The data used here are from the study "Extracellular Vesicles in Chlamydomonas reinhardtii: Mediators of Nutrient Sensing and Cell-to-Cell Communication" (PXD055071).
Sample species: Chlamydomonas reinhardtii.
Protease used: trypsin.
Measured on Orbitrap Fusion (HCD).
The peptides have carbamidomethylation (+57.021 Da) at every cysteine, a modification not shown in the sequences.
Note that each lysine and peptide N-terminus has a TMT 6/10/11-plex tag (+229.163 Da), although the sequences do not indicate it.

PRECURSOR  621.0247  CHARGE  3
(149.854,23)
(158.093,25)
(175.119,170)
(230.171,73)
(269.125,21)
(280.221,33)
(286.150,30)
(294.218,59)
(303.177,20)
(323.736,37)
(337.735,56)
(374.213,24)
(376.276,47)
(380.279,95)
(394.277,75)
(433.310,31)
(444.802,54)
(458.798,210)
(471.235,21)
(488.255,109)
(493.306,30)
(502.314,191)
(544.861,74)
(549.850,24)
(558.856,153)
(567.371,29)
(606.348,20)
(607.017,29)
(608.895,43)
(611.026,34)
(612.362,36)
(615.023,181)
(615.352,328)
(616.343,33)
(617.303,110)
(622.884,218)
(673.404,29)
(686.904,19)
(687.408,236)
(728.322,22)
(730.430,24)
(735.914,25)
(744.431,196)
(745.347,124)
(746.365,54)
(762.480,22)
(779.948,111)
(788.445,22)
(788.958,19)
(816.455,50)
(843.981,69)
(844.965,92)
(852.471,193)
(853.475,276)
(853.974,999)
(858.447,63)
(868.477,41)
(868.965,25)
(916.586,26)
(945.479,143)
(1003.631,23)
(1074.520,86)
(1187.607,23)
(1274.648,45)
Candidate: KSLESLQENAQR
P(correct): 99%
Close rivals: nothing close
Formula: C73[13C]8H139N21[15N]2O26
Share of listed intensity explained: 54%
Bond coverage: 11 of 11
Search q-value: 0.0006
Stretches of unproven order: none
Interpreted peaks: 158.09 [y1-NH3], 175.12 [y1], 230.17 [intact tag], 286.15 [y2-NH3], 294.22 [b1++], 303.18 [y2], 337.74 [b2++], 374.21 [y3], 394.28 [b3++], 458.80 [b4++], 471.24 [y4-NH3], 488.26 [y4], 493.31 [b5-H2O++], 502.31 [b5++], 549.85 [b6-H2O++], 558.86 [b6++], 615.02 [precursor-H2O+++], 615.35 [precursor-NH3+++], 617.30 [y5], 622.88 [b7++], 687.41 [b8++], 735.91 [b9-NH3++], 744.43 [b9++], 779.95 [b10++], 843.98 [b11++], 858.45 [y7], 916.59 [b4], 945.48 [y8], 1003.63 [b5], 1074.52 [y9], 1187.61 [y10], 1274.65 [y11]